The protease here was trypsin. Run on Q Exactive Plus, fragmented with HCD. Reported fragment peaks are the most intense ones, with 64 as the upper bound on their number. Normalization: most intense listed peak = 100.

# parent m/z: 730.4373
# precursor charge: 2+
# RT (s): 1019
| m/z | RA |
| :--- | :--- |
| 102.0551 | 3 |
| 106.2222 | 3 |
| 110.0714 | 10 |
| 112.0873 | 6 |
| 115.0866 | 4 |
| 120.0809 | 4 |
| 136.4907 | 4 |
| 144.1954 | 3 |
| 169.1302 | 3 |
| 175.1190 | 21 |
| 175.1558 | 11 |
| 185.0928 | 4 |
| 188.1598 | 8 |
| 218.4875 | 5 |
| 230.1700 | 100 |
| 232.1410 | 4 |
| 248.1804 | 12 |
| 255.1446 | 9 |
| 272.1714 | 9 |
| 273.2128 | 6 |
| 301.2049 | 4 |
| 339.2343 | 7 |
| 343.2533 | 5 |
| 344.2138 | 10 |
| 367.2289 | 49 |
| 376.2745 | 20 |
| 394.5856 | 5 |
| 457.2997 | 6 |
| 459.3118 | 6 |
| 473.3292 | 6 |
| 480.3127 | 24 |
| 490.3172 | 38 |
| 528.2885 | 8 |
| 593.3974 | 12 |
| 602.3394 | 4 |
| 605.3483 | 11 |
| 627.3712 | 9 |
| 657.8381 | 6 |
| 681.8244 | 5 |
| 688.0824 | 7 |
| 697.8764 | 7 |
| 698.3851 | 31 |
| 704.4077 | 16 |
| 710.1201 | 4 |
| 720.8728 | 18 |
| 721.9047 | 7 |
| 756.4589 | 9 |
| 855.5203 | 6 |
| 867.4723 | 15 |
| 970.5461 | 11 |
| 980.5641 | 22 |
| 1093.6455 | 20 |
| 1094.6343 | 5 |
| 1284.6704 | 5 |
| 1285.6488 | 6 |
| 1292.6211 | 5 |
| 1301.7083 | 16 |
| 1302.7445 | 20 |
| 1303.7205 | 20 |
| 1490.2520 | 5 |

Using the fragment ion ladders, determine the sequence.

The precursor ion at m/z 730.4373 carries charge 2+, so its neutral mass is 1458.860 Da.

y ladder, read from the C-terminal end, beginning with water plus a proton (19.018):
y1 376.2745: +357.2567 = K(+229.16)
y2 490.3172: +114.0427 = N
y3 605.3483: +115.0311 = D
y4 704.4077: +99.0594 = V
y5 867.4723: +163.0646 = Y
y6 980.5641: +113.0918 = L/I
y7 1093.6455: +113.0814 = L/I
Interval from the last y ion to the full peptide (MH+): 366.22 = H with the terminal +229.16

Here is the b series, read from the N-terminus and starting from a proton (1.007):
b1 367.2289: +366.2216 = H with the terminal +229.16
b2 480.3127: +113.0838 = L/I
b3 593.3974: +113.0847 = L/I
b4 756.4589: +163.0615 = Y
b5 855.5203: +99.0614 = V
b6 970.5461: +115.0258 = D
From the final b ion to the full peptide (MH+, water subtracted): 471.31 = maybe K(+229.16) + N; order not shown

This spectrum was matched to [TMT6plex]-HIIYVDNK[TMT6plex], which has a computed mass of 1458.860 Da. The ladders do not distinguish L from I.

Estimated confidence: near certain
Peak assignments: tag ion = 230.1700, b1 = 367.2289, y2 = 490.3172, b2 = 480.3127, y6 = 980.5641, y1 = 376.2745, y7 = 1093.6455, y4 = 704.4077, y5 = 867.4723, b3 = 593.3974, y3 = 605.3483, b6 = 970.5461, imm. H = 110.0714, b4 = 756.4589, a1 = 339.2343, b5 = 855.5203